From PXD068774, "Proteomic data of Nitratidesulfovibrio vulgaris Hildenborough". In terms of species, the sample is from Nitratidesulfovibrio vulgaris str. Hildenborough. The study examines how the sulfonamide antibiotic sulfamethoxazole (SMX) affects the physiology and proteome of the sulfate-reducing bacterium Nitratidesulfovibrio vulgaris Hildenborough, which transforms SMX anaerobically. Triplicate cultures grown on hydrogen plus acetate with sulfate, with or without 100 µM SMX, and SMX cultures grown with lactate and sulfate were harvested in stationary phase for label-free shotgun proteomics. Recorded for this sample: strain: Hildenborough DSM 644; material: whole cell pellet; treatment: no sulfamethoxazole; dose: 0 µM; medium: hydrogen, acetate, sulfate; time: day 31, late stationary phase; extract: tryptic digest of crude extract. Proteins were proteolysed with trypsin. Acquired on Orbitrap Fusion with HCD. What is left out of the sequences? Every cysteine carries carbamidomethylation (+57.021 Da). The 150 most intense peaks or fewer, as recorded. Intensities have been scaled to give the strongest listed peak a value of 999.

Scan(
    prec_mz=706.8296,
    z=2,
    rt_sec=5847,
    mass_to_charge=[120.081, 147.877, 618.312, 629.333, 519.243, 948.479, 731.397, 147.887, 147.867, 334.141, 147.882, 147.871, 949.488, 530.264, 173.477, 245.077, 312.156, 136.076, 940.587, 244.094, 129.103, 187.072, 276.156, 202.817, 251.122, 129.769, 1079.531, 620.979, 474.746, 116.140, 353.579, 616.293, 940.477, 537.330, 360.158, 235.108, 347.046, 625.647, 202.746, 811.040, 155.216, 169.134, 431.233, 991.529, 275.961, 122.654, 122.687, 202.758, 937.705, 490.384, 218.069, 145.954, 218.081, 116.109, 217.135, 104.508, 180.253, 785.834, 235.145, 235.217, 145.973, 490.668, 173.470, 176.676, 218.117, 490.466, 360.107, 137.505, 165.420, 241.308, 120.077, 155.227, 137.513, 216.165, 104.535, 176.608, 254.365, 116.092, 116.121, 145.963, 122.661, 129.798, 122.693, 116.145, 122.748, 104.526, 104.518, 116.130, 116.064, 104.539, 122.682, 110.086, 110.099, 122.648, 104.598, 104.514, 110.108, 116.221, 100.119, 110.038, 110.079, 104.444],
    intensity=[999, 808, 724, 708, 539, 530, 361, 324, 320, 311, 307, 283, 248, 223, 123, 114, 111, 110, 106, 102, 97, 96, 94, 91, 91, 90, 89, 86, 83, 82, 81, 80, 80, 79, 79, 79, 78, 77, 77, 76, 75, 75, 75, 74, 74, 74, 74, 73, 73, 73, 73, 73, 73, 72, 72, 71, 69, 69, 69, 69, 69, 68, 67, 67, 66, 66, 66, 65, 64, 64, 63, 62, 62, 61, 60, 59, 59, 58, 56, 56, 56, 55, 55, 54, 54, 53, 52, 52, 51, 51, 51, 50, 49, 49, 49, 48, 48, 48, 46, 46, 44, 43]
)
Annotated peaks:
mz,ion
948.479,y_8
474.746,y_8^2
1079.531,y_9
187.072,b_2
334.141,b_3
129.103,y_1-H2O
120.081,Imm-F
949.488,y_8+i
Interpretation: ADFMGLDDSKWK [fairly confident]
Modifications: none; Elemental formula: C63H93N15O20S; Theoretical neutral mass: 1411.6442 Da; Precursor error: +0.3 ppm; Matched intensity: 19%; Residues whose order the peaks leave open: A1-D2, G5-K12